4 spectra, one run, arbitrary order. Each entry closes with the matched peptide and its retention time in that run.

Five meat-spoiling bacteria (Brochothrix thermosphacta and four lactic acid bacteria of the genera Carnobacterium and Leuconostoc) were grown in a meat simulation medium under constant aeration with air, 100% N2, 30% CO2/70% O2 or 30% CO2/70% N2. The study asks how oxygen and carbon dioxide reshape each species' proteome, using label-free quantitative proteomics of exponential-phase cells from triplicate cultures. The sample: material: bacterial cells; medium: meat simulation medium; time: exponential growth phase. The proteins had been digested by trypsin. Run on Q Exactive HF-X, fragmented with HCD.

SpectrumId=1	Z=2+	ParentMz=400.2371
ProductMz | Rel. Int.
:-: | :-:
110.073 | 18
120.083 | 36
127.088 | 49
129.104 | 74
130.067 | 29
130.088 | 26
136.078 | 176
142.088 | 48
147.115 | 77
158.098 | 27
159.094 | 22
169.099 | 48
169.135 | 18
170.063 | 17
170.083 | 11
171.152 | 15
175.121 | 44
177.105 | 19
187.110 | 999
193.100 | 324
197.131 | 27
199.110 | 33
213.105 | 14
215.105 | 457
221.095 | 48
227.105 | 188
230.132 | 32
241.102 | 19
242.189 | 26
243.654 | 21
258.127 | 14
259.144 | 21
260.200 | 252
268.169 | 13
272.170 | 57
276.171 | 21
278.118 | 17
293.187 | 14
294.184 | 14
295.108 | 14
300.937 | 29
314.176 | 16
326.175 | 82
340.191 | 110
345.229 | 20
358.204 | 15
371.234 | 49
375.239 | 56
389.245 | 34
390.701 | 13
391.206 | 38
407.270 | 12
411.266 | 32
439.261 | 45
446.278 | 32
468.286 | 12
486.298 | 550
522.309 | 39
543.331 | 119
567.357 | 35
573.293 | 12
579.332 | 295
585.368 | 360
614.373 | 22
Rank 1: DVVPEIK
Probability correct: 99%
Interpreted peaks: 147.115 is y1+ | 260.200 is y2+ | 389.245 is y3+ | 486.298 is y4+ | 243.654 is y4++ | 585.368 is y5+ | 293.187 is y5++ | 215.105 is b2+ | 314.176 is b3+ | 129.104 is y1-H2O+ | 130.088 is y1-NH3+ | 242.189 is y2-H2O+ | 371.234 is y3-H2O+ | 468.286 is y4-H2O+ | 567.357 is y5-H2O+ | 187.110 is a2+ | 169.135 is int(VP-CO) | 197.131 is int(VP) | 199.110 is int(PE-CO) | 227.105 is int(PE) | 326.175 is int(VPE) | 340.191 is int(PEI) | 439.261 is int(VPEI)
Apparently also in the isolation window: GYGFVTR (2+), giving 175.121 is y1+ | 221.095 is b2+ | 276.171 is y2+ | 278.118 is b3+ | 375.239 is y3+ | 522.309 is y4+ | 579.332 is y5+
Eluted at 40.0 min

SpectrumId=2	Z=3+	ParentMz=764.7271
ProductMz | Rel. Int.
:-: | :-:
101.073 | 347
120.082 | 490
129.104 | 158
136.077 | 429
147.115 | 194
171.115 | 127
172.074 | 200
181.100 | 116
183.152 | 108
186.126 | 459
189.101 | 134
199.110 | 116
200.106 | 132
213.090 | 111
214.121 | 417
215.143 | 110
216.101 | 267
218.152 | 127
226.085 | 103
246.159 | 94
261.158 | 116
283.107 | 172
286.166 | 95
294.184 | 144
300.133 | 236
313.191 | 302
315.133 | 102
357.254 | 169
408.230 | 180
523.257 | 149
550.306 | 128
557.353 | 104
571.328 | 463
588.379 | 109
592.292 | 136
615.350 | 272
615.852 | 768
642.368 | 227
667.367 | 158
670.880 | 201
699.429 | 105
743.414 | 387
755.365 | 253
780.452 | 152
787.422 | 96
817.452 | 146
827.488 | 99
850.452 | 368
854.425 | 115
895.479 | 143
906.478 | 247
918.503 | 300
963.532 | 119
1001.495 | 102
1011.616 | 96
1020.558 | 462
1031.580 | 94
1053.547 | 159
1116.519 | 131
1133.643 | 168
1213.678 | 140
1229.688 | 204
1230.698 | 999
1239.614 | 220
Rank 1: RLYAYLDQSEFYTAPVEAR
Probability correct: 99%
Interpreted peaks: 246.159 is y2+ | 571.328 is y5+ | 286.166 is y5++ | 642.368 is y6+ | 743.414 is y7+ | 906.478 is y8+ | 1053.547 is y9+ | 667.367 is b5+ | 780.452 is b6+ | 895.479 is b7+ | 1239.614 is b10+ | 101.073 is imm(Q) | 120.082 is imm(F) | 136.077 is imm(Y)
Apparently also in the isolation window: GNQPLGLSNVAANFK (2+), giving 147.115 is y1+ | 172.074 is b2+ | 294.184 is y2+ | 300.133 is b3+ | 408.230 is y3+ | 550.306 is y5+ | 850.452 is y8+ | 963.532 is y9+ | 1020.558 is y10+ | 1133.643 is y11+ | 1230.698 is y12+
Eluted at 51.0 min

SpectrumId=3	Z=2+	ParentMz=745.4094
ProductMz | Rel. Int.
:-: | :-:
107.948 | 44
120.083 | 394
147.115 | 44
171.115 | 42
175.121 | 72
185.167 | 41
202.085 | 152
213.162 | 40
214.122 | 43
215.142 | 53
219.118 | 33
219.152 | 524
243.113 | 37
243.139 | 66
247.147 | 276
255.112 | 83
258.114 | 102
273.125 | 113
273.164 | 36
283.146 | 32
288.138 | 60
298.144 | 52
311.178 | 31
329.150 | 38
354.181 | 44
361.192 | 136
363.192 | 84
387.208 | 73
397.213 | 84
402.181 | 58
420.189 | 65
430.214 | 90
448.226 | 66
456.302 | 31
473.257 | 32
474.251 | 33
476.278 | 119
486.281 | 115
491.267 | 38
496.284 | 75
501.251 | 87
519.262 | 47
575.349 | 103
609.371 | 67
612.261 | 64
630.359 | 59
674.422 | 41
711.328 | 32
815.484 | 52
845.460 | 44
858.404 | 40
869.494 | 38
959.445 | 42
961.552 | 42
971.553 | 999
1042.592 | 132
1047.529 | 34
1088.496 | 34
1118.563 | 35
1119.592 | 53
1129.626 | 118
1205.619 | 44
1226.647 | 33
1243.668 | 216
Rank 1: FVNSAPEAVVLSEK
Probability correct: 99%
Interpreted peaks: 147.115 is y1+ | 363.192 is y3+ | 476.278 is y4+ | 575.349 is y5+ | 674.422 is y6+ | 971.553 is y9+ | 486.281 is y9++ | 1042.592 is y10+ | 1129.626 is y11+ | 1243.668 is y12+ | 247.147 is b2+ | 361.192 is b3+ | 448.226 is b4+ | 519.262 is b5+ | 1226.647 is y12-NH3+ | 430.214 is b4-H2O+ | 501.251 is b5-H2O+ | 219.152 is a2+ | 491.267 is a5+ | 171.115 is int(AV) | 185.167 is int(VL-CO) | 202.085 is int(NS) | 213.162 is int(VL) | 214.122 is int(VN) | 255.112 is int(NSA-H2O) | 273.125 is int(NSA) | 298.144 is int(APE) | 397.213 is int(PEAV) | 496.284 is int(PEAVV) | 609.371 is int(PEAVVL) | 120.083 is imm(F)
Eluted at 46.0 min

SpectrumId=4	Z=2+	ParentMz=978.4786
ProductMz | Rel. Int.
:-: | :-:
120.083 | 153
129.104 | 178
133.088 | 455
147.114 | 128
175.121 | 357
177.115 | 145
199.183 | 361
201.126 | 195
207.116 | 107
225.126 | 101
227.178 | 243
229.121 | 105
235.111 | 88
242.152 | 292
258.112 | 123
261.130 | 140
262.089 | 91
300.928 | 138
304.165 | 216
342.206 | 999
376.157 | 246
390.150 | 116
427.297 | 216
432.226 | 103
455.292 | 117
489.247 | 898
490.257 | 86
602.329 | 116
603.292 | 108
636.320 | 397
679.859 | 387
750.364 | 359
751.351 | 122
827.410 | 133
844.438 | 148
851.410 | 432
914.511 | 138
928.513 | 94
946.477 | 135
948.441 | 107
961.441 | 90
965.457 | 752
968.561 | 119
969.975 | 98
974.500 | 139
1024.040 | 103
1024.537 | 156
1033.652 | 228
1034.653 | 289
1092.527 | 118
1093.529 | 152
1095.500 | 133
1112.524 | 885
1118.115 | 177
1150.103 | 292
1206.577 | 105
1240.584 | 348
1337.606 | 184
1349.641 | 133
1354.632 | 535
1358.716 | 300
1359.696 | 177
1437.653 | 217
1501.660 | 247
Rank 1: LLDIM(+15.99)NQFNTNFGQER
Probability correct: 99%
Interpreted peaks: 175.121 is y1+ | 304.165 is y2+ | 432.226 is y3+ | 489.247 is y4+ | 636.320 is y5+ | 750.364 is y6+ | 851.410 is y7+ | 965.457 is y8+ | 1112.524 is y9+ | 1240.584 is y10+ | 1354.632 is y11+ | 1501.660 is y12+ | 227.178 is b2+ | 342.206 is b3+ | 455.292 is b4+ | 602.329 is b5+ | 844.438 is b7+ | 1095.500 is y9-NH3+ | 1337.606 is y11-NH3+ | 827.410 is b7-NH3+ | 199.183 is a2+ | 427.297 is a4+ | 946.477 is precursor-CH4SO++ | 969.975 is precursor-NH3++ | 201.126 is int(LD-CO) | 229.121 is int(LD) | 258.112 is int(QE) | 261.130 is int(IM(+15.99)) | 262.089 is int(M(+15.99)N) | 376.157 is int(DIM(+15.99)) | 390.150 is int(M(+15.99)NQ) | 120.083 is imm(F)
Eluted at 53.2 min